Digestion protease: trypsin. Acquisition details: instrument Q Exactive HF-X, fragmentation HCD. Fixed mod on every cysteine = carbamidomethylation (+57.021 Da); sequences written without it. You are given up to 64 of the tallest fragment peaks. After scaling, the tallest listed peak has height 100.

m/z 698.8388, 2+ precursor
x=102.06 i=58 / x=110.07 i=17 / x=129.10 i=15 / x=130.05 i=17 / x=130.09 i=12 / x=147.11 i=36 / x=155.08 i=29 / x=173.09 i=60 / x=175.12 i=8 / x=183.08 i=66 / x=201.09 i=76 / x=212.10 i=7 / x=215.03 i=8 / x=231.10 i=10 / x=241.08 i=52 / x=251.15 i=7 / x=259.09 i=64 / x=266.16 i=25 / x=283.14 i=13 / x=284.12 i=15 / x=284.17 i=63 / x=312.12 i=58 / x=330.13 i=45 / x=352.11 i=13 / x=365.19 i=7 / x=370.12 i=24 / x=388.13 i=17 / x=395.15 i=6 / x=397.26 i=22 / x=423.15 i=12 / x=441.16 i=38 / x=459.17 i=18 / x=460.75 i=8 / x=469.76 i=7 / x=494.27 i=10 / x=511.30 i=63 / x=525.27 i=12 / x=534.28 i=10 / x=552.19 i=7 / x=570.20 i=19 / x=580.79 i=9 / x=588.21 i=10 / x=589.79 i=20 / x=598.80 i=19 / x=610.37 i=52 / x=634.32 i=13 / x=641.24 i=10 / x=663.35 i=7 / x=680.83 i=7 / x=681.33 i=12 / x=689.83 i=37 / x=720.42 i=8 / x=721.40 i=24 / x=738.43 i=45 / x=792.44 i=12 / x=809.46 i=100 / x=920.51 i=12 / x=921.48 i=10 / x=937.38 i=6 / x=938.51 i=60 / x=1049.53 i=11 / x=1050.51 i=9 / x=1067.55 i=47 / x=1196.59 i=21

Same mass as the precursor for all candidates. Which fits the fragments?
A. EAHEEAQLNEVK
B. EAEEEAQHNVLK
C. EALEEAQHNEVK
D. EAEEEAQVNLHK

D, that is, EAEEEAQVNLHK. Matches (b and y ions) = 5 for A, 15 for B, 5 for C and 18 for D.

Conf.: 99%
Peak labels:
m/z 102.06: a1
m/z 110.07: Imm-H
m/z 129.10: y1-H2O
m/z 130.09: y1-NH3
m/z 147.11: y1
m/z 173.09: a2
m/z 183.08: b2-H2O
m/z 201.09: b2
m/z 231.10: int(EE-CO)
m/z 241.08: int(EE-H2O)
m/z 251.15: int(LH)
m/z 259.09: int(EE)
m/z 266.16: y2-H2O
m/z 284.17: y2
m/z 312.12: b3-H2O
m/z 330.13: b3
m/z 365.19: int(NLH)
m/z 370.12: int(EEE-H2O)
m/z 388.13: int(EEE)
m/z 397.26: y3
m/z 441.16: b4-H2O
m/z 459.17: b4
m/z 460.75: y8-H2O^2+
m/z 469.76: y8^2+
m/z 494.27: y4-NH3
m/z 511.30: y4
m/z 525.27: y9-H2O^2+
m/z 534.28: y9^2+
m/z 570.20: b5-H2O
m/z 588.21: b5
m/z 589.79: y10-H2O^2+
m/z 598.80: y10^2+
m/z 610.37: y5
m/z 634.32: y11^2+
m/z 641.24: b6-H2O
m/z 689.83: prec-H2O^2+
m/z 721.40: y6-NH3
m/z 738.43: y6
m/z 792.44: y7-NH3
m/z 809.46: y7
m/z 921.48: y8-NH3
m/z 938.51: y8
m/z 1049.53: y9-H2O
m/z 1067.55: y9
m/z 1196.59: y10